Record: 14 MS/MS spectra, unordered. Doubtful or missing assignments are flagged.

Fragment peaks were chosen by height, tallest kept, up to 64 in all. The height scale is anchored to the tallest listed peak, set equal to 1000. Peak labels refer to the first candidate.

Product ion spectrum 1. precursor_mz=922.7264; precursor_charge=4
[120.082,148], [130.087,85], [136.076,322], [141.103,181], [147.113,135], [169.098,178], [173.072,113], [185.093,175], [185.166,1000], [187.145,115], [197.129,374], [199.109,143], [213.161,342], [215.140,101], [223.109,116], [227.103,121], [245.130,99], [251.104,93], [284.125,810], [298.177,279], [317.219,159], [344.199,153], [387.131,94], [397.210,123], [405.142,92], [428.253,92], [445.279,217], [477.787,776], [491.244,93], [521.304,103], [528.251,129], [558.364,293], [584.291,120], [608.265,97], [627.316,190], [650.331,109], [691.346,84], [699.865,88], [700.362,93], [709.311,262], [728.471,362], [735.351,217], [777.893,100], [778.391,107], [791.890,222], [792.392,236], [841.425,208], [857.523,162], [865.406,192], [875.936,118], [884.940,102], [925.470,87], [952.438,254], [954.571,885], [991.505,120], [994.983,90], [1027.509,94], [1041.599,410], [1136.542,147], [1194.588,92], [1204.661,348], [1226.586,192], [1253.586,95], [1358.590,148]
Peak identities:
147.113 y1 +K
317.219 y3 +GI
445.279 y4 +Q
558.364 y5 +I
728.471 y7 +GI
954.571 y9 +PE
477.787 y9++
1041.599 y10 +S
521.304 y10++
1204.661 y11 +Y
1194.588 y21++
213.161 b2 +VL
841.425 b15++
130.087 y1-NH3
428.253 y4-NH3
699.865 b13-NH3++
185.166 a2
141.103 int(PA-CO)
169.098 int(PA)
185.093 int(SP)
199.109 int(PE-CO)
223.109 int(YS-CO)
227.103 int(PE)
245.130 int(PF)
251.104 int(YS)
284.125 int(PAD)
344.199 int(PFV)
387.131 int(EGW[Dioxidation]-H2O)
397.210 int(LPAD)
405.142 int(EGW[Dioxidation])
528.251 int(PADPF)
627.316 int(PADPFV)
691.346 int(PDEHLV)
120.082 Imm-F
136.076 Imm-Y
700.362 b13-NH3++ 13C
Peptide call: VLPADPFVINHPDEHLVSVEGW[Dioxidation]YSPEGIIQGIK
Confidence: 35%
Alternative assignments: none found
Observed mass: 3686.876 Da

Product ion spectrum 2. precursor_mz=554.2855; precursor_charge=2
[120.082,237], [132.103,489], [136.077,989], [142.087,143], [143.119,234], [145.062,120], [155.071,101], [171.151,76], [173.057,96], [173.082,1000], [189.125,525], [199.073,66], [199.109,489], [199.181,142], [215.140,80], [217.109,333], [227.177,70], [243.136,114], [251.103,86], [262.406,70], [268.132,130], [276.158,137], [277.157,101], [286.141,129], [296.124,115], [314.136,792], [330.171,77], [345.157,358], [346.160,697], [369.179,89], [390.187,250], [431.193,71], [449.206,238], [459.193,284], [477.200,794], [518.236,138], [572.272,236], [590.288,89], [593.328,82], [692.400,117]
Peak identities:
132.103 y1 +L
189.125 y2 +G
276.158 y3 +S
142.087 b1 +[Formyl]-L
199.109 b2 +G
314.136 b3 +D
477.200 b4 +Y
590.288 b5 +L
296.124 b3-H2O
459.193 b4-H2O
572.272 b5-H2O
286.141 a3
449.206 a4
145.062 int(SG)
173.057 int(GD)
199.181 int(LI-CO)
215.140 int(IE-CO)
227.177 int(LI)
243.136 int(IE)
277.157 int(YL)
330.171 int(IES)
136.077 Imm-Y
Peptide call: [Formyl]-LGDYLIESGL
Confidence: 85%
Alternative assignments: none found
Modifications: formylation on the N-terminus; Molecular formula: C50H78N10O18; Theoretical neutral mass: 1106.5496 Da; Error: +6.2 ppm; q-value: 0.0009; Observed mass: 1106.556 Da; Residues the ladder does not order: I6-E7

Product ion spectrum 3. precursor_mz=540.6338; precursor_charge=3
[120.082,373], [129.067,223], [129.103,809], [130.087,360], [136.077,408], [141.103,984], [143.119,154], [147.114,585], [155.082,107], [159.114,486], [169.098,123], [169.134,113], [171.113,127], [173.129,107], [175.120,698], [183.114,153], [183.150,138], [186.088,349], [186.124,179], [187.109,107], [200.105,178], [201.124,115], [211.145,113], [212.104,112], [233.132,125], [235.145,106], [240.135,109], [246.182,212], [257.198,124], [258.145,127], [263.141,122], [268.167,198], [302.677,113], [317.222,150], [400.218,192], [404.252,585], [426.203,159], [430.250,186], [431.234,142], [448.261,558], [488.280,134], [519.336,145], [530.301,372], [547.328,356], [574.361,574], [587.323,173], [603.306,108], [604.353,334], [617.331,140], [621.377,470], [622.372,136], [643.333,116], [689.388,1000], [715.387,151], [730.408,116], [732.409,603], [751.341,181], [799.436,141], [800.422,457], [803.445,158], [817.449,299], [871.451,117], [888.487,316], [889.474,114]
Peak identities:
147.114 y1 +K
246.182 y2 +V
317.222 y3 +A
159.114 y3++
404.252 y4 +S
574.361 y6 +GI
689.388 y7 +D
817.449 y8 +Q
888.487 y9 +A
186.124 b1 +[Carbamidomethyl]-K
448.261 b3 +VY
547.328 b4 +V
604.353 b5 +G
302.677 b5++
732.409 b6 +Q
803.445 b7 +A
129.103 y1-H2O
130.087 y1-NH3
799.436 y8-H2O
800.422 y8-NH3
400.218 y8-H2O++
871.451 y9-NH3
268.167 b2-NH3
430.250 b3-H2O
431.234 b3-NH3
530.301 b4-NH3
587.323 b5-NH3
715.387 b6-NH3
643.333 b12-H2O++
257.198 a2
519.336 a4
143.119 int(GI-CO)
171.113 int(GI)
173.129 int(IS-CO)
183.114 int(IS-H2O)
186.088 int(GQ)
200.105 int(QA)
201.124 int(IS)
235.145 int(VY-CO)
240.135 int(GIS-H2O)
258.145 int(GIS)
263.141 int(VY)
136.077 Imm-Y
Peptide call: [Carbamidomethyl]-KVYVGQAQDGISAVK
Confidence: 80%
Alternative assignments: K[Carbamidomethyl]VYVGQAQDGISAVK (confidence 10%)
Localization is not certain.
Observed mass: 1618.880 Da

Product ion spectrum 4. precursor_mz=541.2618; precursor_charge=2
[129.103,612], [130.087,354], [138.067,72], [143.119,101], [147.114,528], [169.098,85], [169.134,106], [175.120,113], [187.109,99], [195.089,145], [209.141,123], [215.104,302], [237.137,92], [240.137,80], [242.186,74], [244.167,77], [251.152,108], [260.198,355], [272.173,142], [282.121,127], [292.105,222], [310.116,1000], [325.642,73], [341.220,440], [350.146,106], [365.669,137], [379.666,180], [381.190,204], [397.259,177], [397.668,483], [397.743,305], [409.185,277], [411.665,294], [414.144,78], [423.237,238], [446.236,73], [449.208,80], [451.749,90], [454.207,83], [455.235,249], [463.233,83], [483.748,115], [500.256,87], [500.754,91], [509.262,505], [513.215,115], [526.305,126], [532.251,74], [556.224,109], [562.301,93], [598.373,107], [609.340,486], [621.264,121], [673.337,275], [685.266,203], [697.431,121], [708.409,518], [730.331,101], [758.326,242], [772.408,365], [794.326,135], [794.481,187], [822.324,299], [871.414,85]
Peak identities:
147.114 y1 +K
260.198 y2 +L
397.259 y3 +H
526.305 y4 +E
673.337 y5 +M[Oxidation]
772.408 y6 +V
455.235 y7++ +H
483.748 y8++ +G
310.116 b3 +DGH
409.185 b4 +V
556.224 b5 +M[Oxidation]
685.266 b6 +E
822.324 b7 +H
411.665 b7++
129.103 y1-H2O
130.087 y1-NH3
242.186 y2-H2O
609.340 y5-CH4SO
708.409 y6-CH4SO
423.237 y7-CH4SO++
446.236 y7-H2O++
451.749 y8-CH4SO++
292.105 b3-H2O
621.264 b6-CH4SO
758.326 b7-CH4SO
871.414 b8-CH4SO
282.121 a3
381.190 a4
794.326 a7
509.262 parent-CH4SO++
532.251 parent-H2O++
195.089 int(GH)
209.141 int(HV-CO)
237.137 int(HV)
251.152 int(HL)
414.144 int(M[Oxidation]EH)
513.215 int(HVM[Oxidation]E)
Peptide call: DGHVM[Oxidation]EHLK
Confidence: 99%
Alternative assignments: none found
Modifications: oxidation on M5; Molecular formula: C45H72N14O15S; Theoretical neutral mass: 1080.5022 Da; Error: +6.3 ppm; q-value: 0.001; Observed mass: 1080.509 Da; Residues the ladder does not order: none

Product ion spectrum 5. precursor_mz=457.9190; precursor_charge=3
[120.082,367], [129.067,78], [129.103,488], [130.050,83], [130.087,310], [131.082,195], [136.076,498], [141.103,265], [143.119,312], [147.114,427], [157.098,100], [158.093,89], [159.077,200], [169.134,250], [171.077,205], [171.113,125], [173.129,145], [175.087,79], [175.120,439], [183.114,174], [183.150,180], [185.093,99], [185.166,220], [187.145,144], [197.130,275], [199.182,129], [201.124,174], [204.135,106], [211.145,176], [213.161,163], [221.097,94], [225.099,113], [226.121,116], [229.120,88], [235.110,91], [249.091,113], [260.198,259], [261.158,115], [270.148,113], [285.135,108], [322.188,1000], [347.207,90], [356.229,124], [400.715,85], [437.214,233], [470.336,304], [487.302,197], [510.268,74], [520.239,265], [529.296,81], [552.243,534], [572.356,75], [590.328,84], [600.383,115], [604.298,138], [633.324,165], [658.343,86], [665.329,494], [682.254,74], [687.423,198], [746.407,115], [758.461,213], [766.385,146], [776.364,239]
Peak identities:
147.114 y1 +K
260.198 y2 +I
187.145 y3++ +I
470.336 y4 +P
529.296 b4
658.343 b5 +E
129.103 y1-H2O
130.087 y1-NH3
270.148 b2-NH3
Peptide call: K[Carbamidomethyl]TLEEEDPIIK
Confidence: 25%
Alternative assignments: KTLE[Carbamidomethyl]EEDPIIK (confidence 5%)
Localization is not certain.
Observed mass: 1370.735 Da

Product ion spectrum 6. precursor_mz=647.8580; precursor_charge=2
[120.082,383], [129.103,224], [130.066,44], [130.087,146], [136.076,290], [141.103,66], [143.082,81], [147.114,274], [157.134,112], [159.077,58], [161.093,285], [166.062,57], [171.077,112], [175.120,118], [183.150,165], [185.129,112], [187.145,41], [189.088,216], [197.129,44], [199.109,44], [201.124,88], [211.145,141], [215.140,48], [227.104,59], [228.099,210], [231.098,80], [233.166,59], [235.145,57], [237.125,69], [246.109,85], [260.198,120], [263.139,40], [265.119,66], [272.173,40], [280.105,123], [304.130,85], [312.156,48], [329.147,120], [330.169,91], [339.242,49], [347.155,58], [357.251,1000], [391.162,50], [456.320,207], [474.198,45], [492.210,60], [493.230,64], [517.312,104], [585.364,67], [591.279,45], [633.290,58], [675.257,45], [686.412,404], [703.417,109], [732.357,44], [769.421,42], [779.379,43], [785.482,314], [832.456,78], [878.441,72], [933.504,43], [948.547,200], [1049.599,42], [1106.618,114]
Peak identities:
147.114 y1 +K
260.198 y2 +L
357.251 y3 +P
456.320 y4 +V
585.364 y5 +E
686.412 y6 +T
785.482 y7 +V
948.547 y8 +Y
1049.599 y9 +T
1106.618 y10 +G
189.088 b2 +TS
246.109 b3 +G
347.155 b4 +T
129.103 y1-H2O
130.087 y1-NH3
339.242 y3-H2O
171.077 b2-H2O
228.099 b3-H2O
329.147 b4-H2O
492.210 b5-H2O
591.279 b6-H2O
161.093 a2
159.077 int(GT)
183.150 int(PL-CO)
197.129 int(VP)
201.124 int(VT)
211.145 int(PL)
231.098 int(TE)
235.145 int(YV-CO)
237.125 int(TY-CO)
263.139 int(YV)
265.119 int(TY)
312.156 int(VTE-H2O)
330.169 int(VTE)
493.230 int(YVTE)
136.076 Imm-Y
Peptide call: TSGTYVTEVPLK
Confidence: 90%
Alternative assignments: none found
Modifications: none; Molecular formula: C58H95N13O20; Theoretical neutral mass: 1293.6816 Da; Error: +15.3 ppm; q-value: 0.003; Observed mass: 1293.701 Da; Residues the ladder does not order: T1-S2

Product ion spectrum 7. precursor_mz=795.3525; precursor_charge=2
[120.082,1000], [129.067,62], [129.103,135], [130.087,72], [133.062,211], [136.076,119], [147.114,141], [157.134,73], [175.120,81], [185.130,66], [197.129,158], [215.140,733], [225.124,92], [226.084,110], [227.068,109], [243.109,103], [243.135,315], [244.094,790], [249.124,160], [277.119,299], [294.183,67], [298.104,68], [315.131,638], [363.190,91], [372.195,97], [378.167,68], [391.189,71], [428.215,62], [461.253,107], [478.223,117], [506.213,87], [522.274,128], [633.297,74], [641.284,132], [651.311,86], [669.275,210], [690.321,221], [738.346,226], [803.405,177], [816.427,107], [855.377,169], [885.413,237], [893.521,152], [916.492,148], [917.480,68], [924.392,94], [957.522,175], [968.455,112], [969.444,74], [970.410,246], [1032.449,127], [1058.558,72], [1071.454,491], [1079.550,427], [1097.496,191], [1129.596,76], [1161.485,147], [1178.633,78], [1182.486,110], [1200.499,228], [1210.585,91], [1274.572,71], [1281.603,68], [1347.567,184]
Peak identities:
147.114 y1 +K
391.189 y3 +S[Formyl]E
506.213 y4 +D
669.275 y5 +Y
855.377 y7 +SV
970.410 y8 +D
1071.454 y9 +T
1200.499 y10 +E
1347.567 y11 +F
243.135 b2 +EL
129.103 y1-H2O
130.087 y1-NH3
1182.486 y10-H2O
225.124 b2-H2O
372.195 b3-H2O
215.140 a2
378.167 int(FET)
120.082 Imm-F
136.076 Imm-Y
Peptide call: ELFETDSVYDS[Formyl]EK
Confidence: 45%
Alternative assignments: ELFETDS[Formyl]VYDSEK (confidence 40%)
Localization is not certain.
Observed mass: 1588.690 Da

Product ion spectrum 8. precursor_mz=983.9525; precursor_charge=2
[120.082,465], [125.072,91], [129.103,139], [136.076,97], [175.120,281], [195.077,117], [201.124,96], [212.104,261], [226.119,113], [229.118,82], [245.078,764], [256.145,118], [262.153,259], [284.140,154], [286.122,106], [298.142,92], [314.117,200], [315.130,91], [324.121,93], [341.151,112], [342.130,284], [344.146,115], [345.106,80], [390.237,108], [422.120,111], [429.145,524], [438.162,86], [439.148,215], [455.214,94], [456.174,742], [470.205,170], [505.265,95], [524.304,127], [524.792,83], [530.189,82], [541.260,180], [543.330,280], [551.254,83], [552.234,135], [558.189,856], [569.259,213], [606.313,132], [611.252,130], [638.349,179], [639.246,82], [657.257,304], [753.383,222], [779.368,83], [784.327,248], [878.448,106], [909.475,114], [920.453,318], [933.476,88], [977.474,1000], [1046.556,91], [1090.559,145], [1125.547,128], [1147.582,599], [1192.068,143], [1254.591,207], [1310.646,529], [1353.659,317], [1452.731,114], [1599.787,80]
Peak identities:
175.120 y1 +R
920.453 y7
977.474 y8 +G
1090.559 y9 +L
1147.582 y10 +G
1310.646 y11 +Y
314.117 b3 +C[Pyro-carbamidomethyl]GI
429.145 b4 +D
558.189 b5 +E
657.257 b6 +V
639.246 b6-H2O
286.122 a3
344.146 int(DEV)
136.076 Imm-Y
Peptide call: C[Pyro-carbamidomethyl]GIDEVYGLGPLNEYER
Confidence: 70%
Alternative assignments: none found
Observed mass: 1965.890 Da

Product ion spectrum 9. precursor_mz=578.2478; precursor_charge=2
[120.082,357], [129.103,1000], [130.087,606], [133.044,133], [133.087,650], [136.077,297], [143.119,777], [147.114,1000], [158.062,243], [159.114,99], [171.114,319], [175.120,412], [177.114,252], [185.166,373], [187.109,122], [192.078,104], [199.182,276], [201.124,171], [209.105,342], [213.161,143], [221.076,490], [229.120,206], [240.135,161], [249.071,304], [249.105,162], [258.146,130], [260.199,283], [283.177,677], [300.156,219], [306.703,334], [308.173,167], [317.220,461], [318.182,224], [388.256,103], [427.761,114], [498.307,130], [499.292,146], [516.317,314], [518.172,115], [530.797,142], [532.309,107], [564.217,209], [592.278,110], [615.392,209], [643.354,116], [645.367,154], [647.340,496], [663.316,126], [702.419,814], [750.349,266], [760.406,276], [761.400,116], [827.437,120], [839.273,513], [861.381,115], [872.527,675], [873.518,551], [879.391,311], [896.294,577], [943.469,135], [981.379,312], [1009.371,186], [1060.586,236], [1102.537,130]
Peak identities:
147.114 y1 +K
260.199 y2 +L
317.220 y3 +G
592.278 y5 +C[Carbamidomethyl]D
663.316 y6 +A
750.349 y7 +S
861.381 y8 +E[Dehydrated]
564.217 b5
839.273 b7 +C[Carbamidomethyl]D
896.294 b8 +G
1009.371 b9 +L
129.103 y1-H2O
130.087 y1-NH3
981.379 a9
120.082 Imm-F
133.044 Imm-C(cam)
Peptide call: M[Oxidation]FE[Dehydrated]SAC[Carbamidomethyl]DGLK
Confidence: 50%
Alternative assignments: none found
Observed mass: 1154.481 Da

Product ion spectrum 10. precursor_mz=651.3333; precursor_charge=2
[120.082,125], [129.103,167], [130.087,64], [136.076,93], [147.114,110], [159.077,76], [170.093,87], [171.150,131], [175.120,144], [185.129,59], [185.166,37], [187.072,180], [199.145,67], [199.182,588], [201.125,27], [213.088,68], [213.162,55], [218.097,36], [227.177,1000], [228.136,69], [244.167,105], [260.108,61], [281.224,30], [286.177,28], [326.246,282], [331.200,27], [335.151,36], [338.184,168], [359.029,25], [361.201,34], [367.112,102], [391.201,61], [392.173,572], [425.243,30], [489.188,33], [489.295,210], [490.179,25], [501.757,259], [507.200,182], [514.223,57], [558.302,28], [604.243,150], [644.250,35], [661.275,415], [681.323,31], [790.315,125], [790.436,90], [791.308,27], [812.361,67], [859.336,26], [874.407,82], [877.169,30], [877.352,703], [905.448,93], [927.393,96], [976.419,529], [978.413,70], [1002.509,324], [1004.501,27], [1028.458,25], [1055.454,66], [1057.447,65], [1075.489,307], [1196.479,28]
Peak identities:
175.120 y1 +R
335.151 y2 +C[Carbamidomethyl]
392.173 y3 +G
507.200 y4 +N[Deamidated]
661.275 y6 +GP
790.315 y7 +E
877.352 y8 +S
976.419 y9 +V
1075.489 y10 +V
227.177 b2 +LL
326.246 b3 +V
489.188 y4-H2O
490.179 y4-NH3
644.250 y6-NH3
859.336 y8-H2O
199.182 a2
159.077 int(EG-CO)
171.150 int(VV-CO)
185.166 int(LV-CO)
187.072 int(EG)
199.145 int(VV)
213.088 int(PN[Deamidated])
213.162 int(LV)
286.177 int(VVS)
Peptide call: LLVVSEGPN[Deamidated]GC[Carbamidomethyl]R
Confidence: 99%
Alternative assignments: none found
Modifications: deamidation on N9 and carbamidomethylation on C11; Molecular formula: C54H92N16O19S; Theoretical neutral mass: 1300.6445 Da; Error: +5.8 ppm; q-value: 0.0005; Observed mass: 1300.652 Da; Residues the ladder does not order: G7-P8

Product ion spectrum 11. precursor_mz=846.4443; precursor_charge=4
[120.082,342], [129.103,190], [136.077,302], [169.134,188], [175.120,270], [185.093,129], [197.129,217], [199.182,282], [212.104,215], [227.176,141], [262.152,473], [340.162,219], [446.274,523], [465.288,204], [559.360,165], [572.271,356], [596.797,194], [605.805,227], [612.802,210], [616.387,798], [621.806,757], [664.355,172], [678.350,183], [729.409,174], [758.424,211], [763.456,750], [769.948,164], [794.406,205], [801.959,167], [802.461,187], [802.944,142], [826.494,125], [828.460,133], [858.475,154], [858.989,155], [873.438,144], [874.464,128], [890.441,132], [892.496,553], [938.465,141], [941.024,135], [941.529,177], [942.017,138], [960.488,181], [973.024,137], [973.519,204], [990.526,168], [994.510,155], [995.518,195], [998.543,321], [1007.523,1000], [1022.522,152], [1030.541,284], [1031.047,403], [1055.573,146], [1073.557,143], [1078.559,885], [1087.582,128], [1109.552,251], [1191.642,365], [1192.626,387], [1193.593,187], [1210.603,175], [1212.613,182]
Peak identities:
175.120 y1 +R
262.152 y2 +S
758.424 y7
802.461 y14++
858.989 y15++ +I
973.519 y17++ +ND
1031.047 y18++ +D
1087.582 y19++ +L
227.176 b2 +II
465.288 b4 +TH
994.510 b9
890.441 b16++
941.529 y17-CH4SO++
1022.522 y18-NH3++
1078.559 y19-H2O++
596.797 b11-NH3++
199.182 a2
120.082 Imm-F
Peptide call: IITHPNFNGNTLDNDIM[Oxidation]LIK[Carbamidomethyl]LSSPATLNSR
Confidence: 35%
Alternative assignments: none found
Observed mass: 3381.748 Da

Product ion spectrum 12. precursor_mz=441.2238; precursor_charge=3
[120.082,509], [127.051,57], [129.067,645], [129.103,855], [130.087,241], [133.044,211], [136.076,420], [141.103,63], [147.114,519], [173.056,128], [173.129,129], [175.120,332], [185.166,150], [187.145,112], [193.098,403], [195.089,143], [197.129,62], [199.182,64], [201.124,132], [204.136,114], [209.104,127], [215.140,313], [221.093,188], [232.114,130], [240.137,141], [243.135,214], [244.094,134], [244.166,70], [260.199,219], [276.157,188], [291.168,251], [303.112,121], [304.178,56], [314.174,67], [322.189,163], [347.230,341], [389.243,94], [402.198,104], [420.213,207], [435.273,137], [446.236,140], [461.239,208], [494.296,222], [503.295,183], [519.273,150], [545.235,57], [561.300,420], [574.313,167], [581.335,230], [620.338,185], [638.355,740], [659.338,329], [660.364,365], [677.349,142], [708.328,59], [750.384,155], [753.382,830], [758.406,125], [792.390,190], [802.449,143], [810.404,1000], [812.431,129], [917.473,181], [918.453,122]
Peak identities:
147.114 y1 +K
204.136 y2 +G
291.168 y3 +S
420.213 y4 +E
519.273 y5 +V
620.338 y6 +T
677.349 y7 +G
243.135 b2 +LE
314.174 b3 +A
545.235 b5 +AC[Carbamidomethyl]
129.103 y1-H2O
130.087 y1-NH3
402.198 y4-H2O
659.338 y7-H2O
758.406 y8-H2O
918.453 y9-H2O
215.140 a2
133.044 Imm-C(cam)
Peptide call: LEAAC[Carbamidomethyl]VGTVESGK with an M+1 precursor
Confidence: 99%
Alternative assignments: none found
Modifications: carbamidomethylation on C5; Molecular formula: C54H93N15O21S; Theoretical neutral mass: 1319.6391 Da; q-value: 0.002; Observed mass: 1320.650 Da (M+1 peak); Residues the ladder does not order: L1-E2, A4-C5

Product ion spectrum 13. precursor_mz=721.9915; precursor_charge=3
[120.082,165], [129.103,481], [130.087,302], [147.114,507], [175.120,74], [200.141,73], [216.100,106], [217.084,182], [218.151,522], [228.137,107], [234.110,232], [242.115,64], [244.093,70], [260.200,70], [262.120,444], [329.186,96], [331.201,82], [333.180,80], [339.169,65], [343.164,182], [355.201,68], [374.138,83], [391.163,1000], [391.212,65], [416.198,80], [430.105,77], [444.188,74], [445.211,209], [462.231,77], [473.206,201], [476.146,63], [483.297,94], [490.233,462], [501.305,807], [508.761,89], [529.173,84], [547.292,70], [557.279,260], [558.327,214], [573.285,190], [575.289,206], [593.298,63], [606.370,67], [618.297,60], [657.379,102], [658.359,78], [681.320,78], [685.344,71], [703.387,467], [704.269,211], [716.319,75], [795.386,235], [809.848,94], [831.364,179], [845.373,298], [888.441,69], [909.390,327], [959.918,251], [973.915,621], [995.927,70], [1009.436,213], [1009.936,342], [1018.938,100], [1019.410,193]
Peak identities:
147.114 y1 +K
218.151 y2 +A
508.761 y9++
573.285 y10++ +E
681.320 y12++ +TD
795.386 y14++ +EV
888.441 y16++ +SV
476.146 b5
704.269 b7 +VE
1019.410 b10 +VTD
809.848 b15++
845.373 b16++ +A
909.390 b17++ +Q
973.915 b18++ +E
1009.436 b19++ +A
129.103 y1-H2O
130.087 y1-NH3
200.141 y2-H2O
329.186 y3-H2O
716.319 parent-NH3+++
1009.936 b19++ 13C
Peptide call: M[Oxidation]GD[Dehydrated]SSVEVTDENREAAQEAK
Confidence: 45%
Alternative assignments: M[Oxidation]GDS[Dehydrated]SVEVTDENREAAQEAK (confidence 30%); M[Oxidation]GDSS[Dehydrated]VEVTDENREAAQEAK (confidence 10%)
Localization is not certain.
Observed mass: 2162.953 Da

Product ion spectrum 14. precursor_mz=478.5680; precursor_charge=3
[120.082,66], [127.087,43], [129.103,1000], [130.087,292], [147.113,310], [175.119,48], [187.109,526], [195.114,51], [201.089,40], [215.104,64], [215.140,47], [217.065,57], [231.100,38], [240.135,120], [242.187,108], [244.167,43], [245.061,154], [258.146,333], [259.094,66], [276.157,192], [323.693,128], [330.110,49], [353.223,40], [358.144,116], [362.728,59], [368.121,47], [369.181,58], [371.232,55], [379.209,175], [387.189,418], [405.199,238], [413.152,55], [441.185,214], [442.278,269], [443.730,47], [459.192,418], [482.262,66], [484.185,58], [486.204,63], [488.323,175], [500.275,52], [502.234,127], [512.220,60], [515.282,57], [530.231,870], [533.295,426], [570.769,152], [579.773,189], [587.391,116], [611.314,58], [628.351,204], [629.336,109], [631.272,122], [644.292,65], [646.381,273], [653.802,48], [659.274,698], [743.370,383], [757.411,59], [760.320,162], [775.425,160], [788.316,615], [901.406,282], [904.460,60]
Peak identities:
147.113 y1 +K
276.157 y2 +E
405.199 y3 +E
533.295 y4 +K
646.381 y5 +L
323.693 y5++
775.425 y6 +E
904.460 y7 +E
245.061 b2 +M[Oxidation]D[Dehydrated]
358.144 b3 +L
459.192 b4 +T
530.231 b5 +A
659.274 b6 +E
788.316 b7 +E
901.406 b8 +L
579.773 b10++ +KE
644.292 b11++ +E
129.103 y1-H2O
130.087 y1-NH3
258.146 y2-H2O
387.189 y3-H2O
515.282 y4-H2O
757.411 y6-H2O
379.209 y6-H2O++
443.730 y7-H2O++
441.185 b4-H2O
512.220 b5-H2O
570.769 b10-H2O++
217.065 a2
502.234 a5
760.320 a7
201.089 int(AE)
215.140 int(LT)
231.100 int(EE-CO)
242.187 int(LK)
259.094 int(EE)
371.232 int(ELK)
500.275 int(EELK)
Peptide call: M[Oxidation]D[Dehydrated]LTAEELKEEK
Confidence: 85%
Alternative assignments: none found
Modifications: oxidation on M1 and dehydration on D2; Molecular formula: C60H100N14O24S; Theoretical neutral mass: 1432.6756 Da; Error: +4.6 ppm; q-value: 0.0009; Observed mass: 1432.682 Da; Residues the ladder does not order: M1-D2

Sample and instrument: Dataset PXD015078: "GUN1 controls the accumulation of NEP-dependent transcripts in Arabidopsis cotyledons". In terms of species, the sample is from Arabidopsis thaliana. Proteolysis was carried out with trypsin. Run on Q Exactive.